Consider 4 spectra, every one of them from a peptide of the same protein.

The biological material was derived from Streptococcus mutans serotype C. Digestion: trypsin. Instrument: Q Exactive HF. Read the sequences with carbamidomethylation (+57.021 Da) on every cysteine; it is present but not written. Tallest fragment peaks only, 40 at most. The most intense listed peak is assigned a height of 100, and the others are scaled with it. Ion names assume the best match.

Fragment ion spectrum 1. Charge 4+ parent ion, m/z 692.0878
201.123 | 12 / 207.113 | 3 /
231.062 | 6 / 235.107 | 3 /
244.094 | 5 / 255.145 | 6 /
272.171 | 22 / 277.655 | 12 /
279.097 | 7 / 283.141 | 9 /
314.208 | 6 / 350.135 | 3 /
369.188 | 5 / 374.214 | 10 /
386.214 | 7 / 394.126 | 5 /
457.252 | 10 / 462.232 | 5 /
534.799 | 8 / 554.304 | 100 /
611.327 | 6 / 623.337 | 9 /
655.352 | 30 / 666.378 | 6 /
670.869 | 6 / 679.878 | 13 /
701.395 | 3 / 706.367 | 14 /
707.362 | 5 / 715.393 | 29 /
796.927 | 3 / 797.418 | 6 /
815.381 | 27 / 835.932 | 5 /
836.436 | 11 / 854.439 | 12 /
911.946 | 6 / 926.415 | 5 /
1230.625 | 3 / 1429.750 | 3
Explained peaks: 554.30 y5, 655.35 y6, 715.39 b14^2+, 815.38 y7, 272.17 y2, 679.88 b13^2+, 201.12 internal SL, 277.66 y5^2+, 854.44 b16^2+, 457.25 y4, 623.34 b12^2+, 283.14 internal PAN, 386.21 y3, 279.10 internal YD, 231.06 internal DD, 911.95 b17^2+, 255.15 y2-17, 670.87 b13-18^2+, 244.09 internal DQ, 462.23 b4, 926.42 y8-17, 369.19 y3-17, 394.13 internal YDD, 235.11 internal AY, 350.14 internal AYD, 796.93 b15^2+, 207.11 internal AY-28
Candidate: KAFDAAVDRLASLAYDDQCTPANPR
Confidence: confident

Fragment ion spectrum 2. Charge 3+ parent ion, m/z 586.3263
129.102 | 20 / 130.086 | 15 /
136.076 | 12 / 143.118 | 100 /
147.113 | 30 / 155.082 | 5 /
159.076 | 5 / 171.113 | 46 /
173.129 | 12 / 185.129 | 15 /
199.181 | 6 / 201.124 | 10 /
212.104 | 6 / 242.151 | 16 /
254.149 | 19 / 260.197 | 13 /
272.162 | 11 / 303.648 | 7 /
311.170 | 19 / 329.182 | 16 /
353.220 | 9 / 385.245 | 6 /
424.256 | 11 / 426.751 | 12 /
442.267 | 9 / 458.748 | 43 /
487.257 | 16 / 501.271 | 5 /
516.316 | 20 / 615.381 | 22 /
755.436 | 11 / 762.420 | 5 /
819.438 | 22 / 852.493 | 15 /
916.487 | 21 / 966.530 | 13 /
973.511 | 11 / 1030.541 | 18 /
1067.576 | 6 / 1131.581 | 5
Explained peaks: 143.12 a2, 171.11 b2, 458.75 y9^2+, 147.11 y1, 615.38 y6, 819.44 y8, 916.49 y9, 129.10 y1-18, 516.32 y5, 254.15 internal IAS-18, 311.17 b4-18, 1030.54 y11, 242.15 b3, 487.26 y10^2+, 329.18 b4, 130.09 y1-17, 185.13 internal IA, 852.49 y9-64, 966.53 y11-64, 260.20 y2, 426.75 y9-64^2+, 173.13 internal SI-28, 272.16 internal IAS, 424.26 b5-18, 973.51 y10, 755.44 y8-64, 201.12 internal SI, 442.27 b5, 212.10 internal GGP, 385.25 y4-17, 1067.58 y12-64, 1131.58 y12, 155.08 internal GP, 159.08 internal AS, 762.42 y7
Candidate: GIASILATGGPGM[Oxidation]VNAALK
Confidence: confident

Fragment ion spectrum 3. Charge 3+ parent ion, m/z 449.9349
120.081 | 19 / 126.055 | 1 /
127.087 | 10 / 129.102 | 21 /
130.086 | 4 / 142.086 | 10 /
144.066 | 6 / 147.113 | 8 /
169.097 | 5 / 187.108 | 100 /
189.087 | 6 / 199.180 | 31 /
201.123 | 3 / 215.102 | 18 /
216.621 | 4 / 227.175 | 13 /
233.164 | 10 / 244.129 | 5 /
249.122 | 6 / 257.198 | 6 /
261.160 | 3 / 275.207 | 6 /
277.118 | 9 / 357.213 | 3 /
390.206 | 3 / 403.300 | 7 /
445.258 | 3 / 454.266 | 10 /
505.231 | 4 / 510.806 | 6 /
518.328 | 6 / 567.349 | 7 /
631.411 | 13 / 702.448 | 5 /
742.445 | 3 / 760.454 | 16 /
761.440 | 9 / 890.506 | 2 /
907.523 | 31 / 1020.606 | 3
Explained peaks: 187.11 a2, 907.52 y7, 199.18 internal LL-28, 129.10 y1-18, 120.08 imm(F), 215.10 b2, 760.45 y6, 631.41 y5, 227.18 internal LL, 454.27 y7^2+, 233.16 internal LF-28, 277.12 internal FE, 147.11 y1, 403.30 y3, 567.35 y9^2+, 275.21 y2, 257.20 y2-18, 518.33 y4, 510.81 y8^2+, 249.12 internal FE-28, 244.13 internal DK, 505.23 internal FELD, 130.09 y1-17, 1020.61 y8, 445.26 y7-18^2+, 742.45 y6-18, 261.16 internal LF, 357.21 internal LDK
Candidate: DVLLFELDKKK
Confidence: confident

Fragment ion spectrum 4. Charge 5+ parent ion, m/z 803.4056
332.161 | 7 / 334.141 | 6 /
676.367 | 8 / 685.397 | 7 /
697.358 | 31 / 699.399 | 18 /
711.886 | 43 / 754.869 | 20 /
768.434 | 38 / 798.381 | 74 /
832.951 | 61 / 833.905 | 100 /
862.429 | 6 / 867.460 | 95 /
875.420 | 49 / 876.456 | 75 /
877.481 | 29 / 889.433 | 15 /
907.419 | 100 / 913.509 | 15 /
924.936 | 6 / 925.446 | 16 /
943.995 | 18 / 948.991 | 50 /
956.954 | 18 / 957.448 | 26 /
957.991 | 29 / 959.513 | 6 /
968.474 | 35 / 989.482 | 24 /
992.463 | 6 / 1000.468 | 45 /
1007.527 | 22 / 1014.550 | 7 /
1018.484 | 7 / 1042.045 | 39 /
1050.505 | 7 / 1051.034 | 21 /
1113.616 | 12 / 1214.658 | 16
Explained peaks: 833.91 y14^2+, 907.42 y15^2+, 867.46 b17-18^2+, 876.46 b17^2+, 798.38 y13^2+, 832.95 b16^2+, 948.99 b18-18^2+, 875.42 y7-17, 1000.47 y17^2+, 711.89 b14^2+, 1042.05 b20-18^2+, 768.43 b15^2+, 968.47 y17-64^2+, 697.36 y11^2+, 957.99 b18^2+, 957.45 y16^2+ M+1, 989.48 y8, 1007.53 b19^2+, 1051.03 b20^2+, 754.87 y12^2+, 956.95 y16^2+, 1214.66 b12, 913.51 b9, 676.37 b13^2+, 1014.55 b10, 685.40 b7, 334.14 internal SVM[Oxidation]
Candidate: RTVALSGLDTLSHALESYVSVM[Oxidation]ASDFTRPWSMEAIR
Confidence: confident

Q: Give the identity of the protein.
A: Aldehyde-alcohol dehydrogenase (adhE, A0AAX1K2M4).

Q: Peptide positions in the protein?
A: GIASILATGGPGMVNAALK (197-215), DVLLFELDKKK (329-339), RTVALSGLDTLSHALESYVSVMASDFTRPWSMEAIR (669-704), KAFDAAVDRLASLAYDDQCTPANPR (850-874).

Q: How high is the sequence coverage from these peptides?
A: Coverage by residue: 91 of 889 (10%).